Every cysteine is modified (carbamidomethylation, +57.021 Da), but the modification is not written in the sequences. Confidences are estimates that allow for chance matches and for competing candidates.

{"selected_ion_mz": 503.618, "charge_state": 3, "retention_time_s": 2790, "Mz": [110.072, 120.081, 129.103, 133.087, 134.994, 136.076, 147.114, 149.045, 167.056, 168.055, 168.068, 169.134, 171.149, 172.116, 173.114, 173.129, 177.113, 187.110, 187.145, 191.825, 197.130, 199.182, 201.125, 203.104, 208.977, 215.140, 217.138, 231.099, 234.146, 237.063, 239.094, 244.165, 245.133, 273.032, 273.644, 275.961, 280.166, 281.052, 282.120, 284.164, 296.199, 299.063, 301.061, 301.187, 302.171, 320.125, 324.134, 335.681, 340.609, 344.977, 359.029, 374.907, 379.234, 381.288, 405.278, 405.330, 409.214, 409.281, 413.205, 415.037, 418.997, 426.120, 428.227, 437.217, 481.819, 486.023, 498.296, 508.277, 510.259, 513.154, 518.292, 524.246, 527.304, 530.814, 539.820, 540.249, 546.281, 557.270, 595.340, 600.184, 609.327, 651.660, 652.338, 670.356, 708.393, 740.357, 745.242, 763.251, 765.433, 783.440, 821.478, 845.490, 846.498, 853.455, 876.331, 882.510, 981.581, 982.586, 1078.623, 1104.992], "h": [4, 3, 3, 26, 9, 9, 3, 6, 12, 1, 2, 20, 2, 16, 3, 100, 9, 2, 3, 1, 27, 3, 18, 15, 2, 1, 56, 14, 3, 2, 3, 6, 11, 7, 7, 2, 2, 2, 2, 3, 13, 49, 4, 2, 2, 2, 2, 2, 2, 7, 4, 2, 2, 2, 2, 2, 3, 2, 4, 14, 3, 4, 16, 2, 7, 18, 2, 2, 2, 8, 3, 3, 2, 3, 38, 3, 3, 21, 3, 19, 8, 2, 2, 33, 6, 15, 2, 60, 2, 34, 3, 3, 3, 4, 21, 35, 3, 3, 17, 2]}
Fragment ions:
* 147.114 = y1 +K
* 234.146 = y2 +S
* 428.227 = y4 +GH
* 557.270 = y5 +E
* 670.356 = y6 +L
* 335.681 = y6 2+
* 783.440 = y7 +I
* 882.510 = y8 +V
* 981.581 = y9 +V
* 1078.623 = y10 +P
* 539.820 = y10 2+
* 201.125 = b2 +SL
* 302.171 = b3 +T
* 129.103 = y1-H2O
* 540.249 = y5-NH3
* 765.433 = y7-H2O
* 530.814 = y10-H2O 2+
* 595.340 = y11-H2O 2+
* 284.164 = b3-H2O
* 413.205 = b4-H2O
* 510.259 = b5-H2O
* 609.327 = b6-H2O
* 708.393 = b7-H2O
* 821.478 = b8-H2O
* 173.129 = a2
* 282.120 = int. GHS
* 296.199 = int. PVV
* 324.134 = int. EGH
* 409.281 = int. PVVI
* 437.217 = int. LEGH
* 110.072 = immonium H
* 982.586 = y9 isotope
Sequences that fit:
1. SLTEPVVILEGHSK: 0.99
PTMs: none
Theoretical neutral mass: 1507.8246 Da
Matched intensity: 41%
Cleavages seen: 11 of 13
Protein: Coronin-1C (CORO1C, Q9ULV4)
Location: 118-131
Protein's organism: Homo sapiens
Observed mass: 1507.832 Da
Residues the ladder does not order: S1-L2, G11-H12

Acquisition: Derived from Homo sapiens. Fragmentation was done with HCD.